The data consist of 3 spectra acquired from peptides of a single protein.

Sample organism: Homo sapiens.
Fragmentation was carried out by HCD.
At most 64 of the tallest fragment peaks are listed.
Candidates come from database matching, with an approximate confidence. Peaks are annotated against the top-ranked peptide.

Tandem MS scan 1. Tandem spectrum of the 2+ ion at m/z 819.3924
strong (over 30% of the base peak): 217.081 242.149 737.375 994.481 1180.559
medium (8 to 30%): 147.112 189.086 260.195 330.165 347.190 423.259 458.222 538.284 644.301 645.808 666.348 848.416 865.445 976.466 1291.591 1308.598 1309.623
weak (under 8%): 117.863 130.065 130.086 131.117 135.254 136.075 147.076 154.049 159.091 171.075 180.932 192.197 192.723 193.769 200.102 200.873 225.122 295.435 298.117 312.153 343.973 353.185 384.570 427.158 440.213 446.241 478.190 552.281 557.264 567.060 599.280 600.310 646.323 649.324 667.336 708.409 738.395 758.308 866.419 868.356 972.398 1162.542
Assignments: 147.112 y1, 260.195 y2, 423.259 y3, 538.284 y4, 666.348 y5, 737.375 y6, 865.445 y7, 994.481 y8, 1180.559 y9, 217.081 b2, 330.165 b3, 458.222 b4, 644.301 b5, 130.086 y1-NH3, 848.416 y7-NH3, 976.466 y8-H2O, 1162.542 y9-H2O, 1291.591 y10-NH3, 645.808 y10-H2O++, 312.153 b3-H2O, 440.213 b4-H2O, 189.086 a2, 200.102 QA internal, 242.149 LQ internal, 478.190 AQDY internal, 136.075 immonium Y, 159.091 immonium W
Proposed peptide: SELQWEQAQDYLK [secure]

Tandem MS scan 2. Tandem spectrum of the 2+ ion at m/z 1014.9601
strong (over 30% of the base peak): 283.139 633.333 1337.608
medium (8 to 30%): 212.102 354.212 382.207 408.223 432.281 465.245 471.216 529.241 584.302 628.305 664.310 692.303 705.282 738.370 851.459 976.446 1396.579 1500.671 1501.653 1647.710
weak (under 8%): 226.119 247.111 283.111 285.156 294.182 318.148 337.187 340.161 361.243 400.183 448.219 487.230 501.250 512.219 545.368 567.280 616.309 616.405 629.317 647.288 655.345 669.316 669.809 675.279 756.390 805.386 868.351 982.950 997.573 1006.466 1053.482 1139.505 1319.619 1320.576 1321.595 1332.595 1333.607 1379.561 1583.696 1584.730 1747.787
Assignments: 294.182 y2, 408.223 y3, 633.333 y5, 805.386 y7, 976.446 y9, 1139.505 y10, 1337.608 y12, 1500.671 y13, 1647.710 y14, 212.102 b2, 283.139 b3, 382.207 b4, 529.241 b5, 692.303 b6, 1396.579 b13, 616.309 y5-NH3, 1320.576 y12-NH3, 465.245 b5-CH4SO, 512.219 b5-NH3, 628.305 b6-CH4SO, 675.279 b6-NH3, 1379.561 b13-NH3, 354.212 a4, 501.250 a5, 664.310 a6, 226.119 PQ internal, 247.111 VM[+15.9949] internal, 285.156 NAV internal, 318.148 AVM[+15.9949] internal, 340.161 PQN internal, 487.230 PQNF internal
Proposed peptide: PNAVM[+15.9949]YPTYGNGDPQNFK [secure]

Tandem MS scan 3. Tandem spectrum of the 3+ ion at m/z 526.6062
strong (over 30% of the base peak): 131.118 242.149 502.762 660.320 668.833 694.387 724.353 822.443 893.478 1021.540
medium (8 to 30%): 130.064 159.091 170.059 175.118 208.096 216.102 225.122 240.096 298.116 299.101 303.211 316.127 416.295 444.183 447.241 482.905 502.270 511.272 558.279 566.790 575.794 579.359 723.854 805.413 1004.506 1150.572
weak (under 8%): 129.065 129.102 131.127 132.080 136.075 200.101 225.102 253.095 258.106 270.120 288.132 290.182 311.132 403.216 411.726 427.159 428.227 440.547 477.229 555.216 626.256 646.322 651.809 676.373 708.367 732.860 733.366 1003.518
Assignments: 175.118 y1, 303.211 y2, 416.295 y3, 579.359 y4, 290.182 y4++, 694.387 y5, 822.443 y6, 411.726 y6++, 893.478 y7, 447.241 y7++, 1021.540 y8, 511.272 y8++, 1150.572 y9, 575.794 y9++, 668.833 y10++, 732.860 y11++, 242.149 b2, 428.227 b3, 676.373 y5-H2O, 805.413 y6-NH3, 403.216 y6-NH3++, 1003.518 y8-H2O, 1004.506 y8-NH3, 502.270 y8-H2O++, 502.762 y8-NH3++, 566.790 y9-H2O++, 660.320 y10-NH3++, 723.854 y11-H2O++, 724.353 y11-NH3++, 225.122 b2-NH3, 200.101 QA internal, 240.096 EQ-H2O internal, 258.106 EQ internal, 288.132 WE-CO internal, 298.116 WE-H2O internal, 316.127 WE internal, 444.183 QWE internal, 136.075 immonium Y, 159.091 immonium W
Proposed peptide: LQWEQAQDYLKR [secure]

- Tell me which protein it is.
  Matrilysin (MMP7, P09237).

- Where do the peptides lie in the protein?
  SELQWEQAQDYLK (28-40), LQWEQAQDYLKR (30-41), PNAVMYPTYGNGDPQNFK (228-245).

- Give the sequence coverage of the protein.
  32/267 residues (12%).